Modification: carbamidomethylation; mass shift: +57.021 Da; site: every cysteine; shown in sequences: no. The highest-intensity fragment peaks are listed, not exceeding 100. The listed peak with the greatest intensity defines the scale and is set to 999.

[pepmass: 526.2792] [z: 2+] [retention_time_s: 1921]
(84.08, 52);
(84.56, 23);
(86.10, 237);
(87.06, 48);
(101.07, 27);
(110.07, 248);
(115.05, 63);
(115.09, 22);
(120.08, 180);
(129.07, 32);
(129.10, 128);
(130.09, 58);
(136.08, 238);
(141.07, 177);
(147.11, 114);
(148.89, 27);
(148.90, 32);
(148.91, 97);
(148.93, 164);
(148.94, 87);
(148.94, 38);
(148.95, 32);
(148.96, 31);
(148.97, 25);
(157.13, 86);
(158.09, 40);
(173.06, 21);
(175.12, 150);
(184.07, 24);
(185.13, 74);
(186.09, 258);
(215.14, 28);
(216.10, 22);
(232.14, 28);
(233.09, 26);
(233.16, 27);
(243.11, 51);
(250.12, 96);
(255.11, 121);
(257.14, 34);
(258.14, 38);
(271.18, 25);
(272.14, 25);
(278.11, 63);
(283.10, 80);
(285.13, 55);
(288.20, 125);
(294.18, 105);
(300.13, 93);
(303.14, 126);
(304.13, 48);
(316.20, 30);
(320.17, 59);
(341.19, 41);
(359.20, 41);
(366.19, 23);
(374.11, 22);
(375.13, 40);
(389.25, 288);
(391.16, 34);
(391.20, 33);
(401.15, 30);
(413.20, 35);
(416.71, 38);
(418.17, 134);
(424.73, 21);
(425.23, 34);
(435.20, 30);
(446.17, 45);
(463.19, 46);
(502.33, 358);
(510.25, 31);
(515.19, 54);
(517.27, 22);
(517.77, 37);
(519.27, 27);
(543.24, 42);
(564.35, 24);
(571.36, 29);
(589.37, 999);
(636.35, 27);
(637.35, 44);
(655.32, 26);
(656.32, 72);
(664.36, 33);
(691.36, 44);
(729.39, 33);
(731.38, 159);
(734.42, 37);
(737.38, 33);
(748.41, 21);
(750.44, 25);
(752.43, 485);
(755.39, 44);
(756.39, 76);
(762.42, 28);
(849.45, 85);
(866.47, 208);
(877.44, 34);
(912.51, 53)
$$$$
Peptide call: GGANYSITLR, probability 0.99
Formula: C45H74N14O15; Precursor mass error: -1.9 ppm; Bonds covered: 8 of 9; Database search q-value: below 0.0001; Measured neutral mass: 1050.544 Da
Peaks accounted for: y1 (175.12), y2 (288.20), y3 (389.25), y4 (502.33), y5 (589.37), y6 (752.43), y7 (866.47), b2 (115.05), b3 (186.09), b4 (300.13), b5 (463.19), b9 (877.44), y2-NH3 (271.18), y5-H2O (571.36), y6-H2O (734.42), y7-NH3 (849.45), y7-H2O²⁺ (424.73), y7-NH3²⁺ (425.23), b4-NH3 (283.10), b5-NH3 (446.17), a2 (87.06), a3 (158.09), a4 (272.14), a5 (435.20), prec-NH3²⁺ (517.77), GA-CO internal (101.07), GA internal (129.07), IT internal (215.14), GAN internal (243.11), NY-CO internal (250.12), NY internal (278.11), immonium L/I (86.10), immonium Y (136.08)

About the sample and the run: The biological source of the sample is Prevotella intermedia ATCC 25611 = DSM 20706. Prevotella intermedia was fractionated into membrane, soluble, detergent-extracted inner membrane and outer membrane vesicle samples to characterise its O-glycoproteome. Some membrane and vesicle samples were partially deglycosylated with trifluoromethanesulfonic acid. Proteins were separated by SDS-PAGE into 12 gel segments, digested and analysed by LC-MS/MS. Sample details: strain: ATCC 25611. The digest was prepared with trypsin. Data acquired on Orbitrap Fusion Lumos.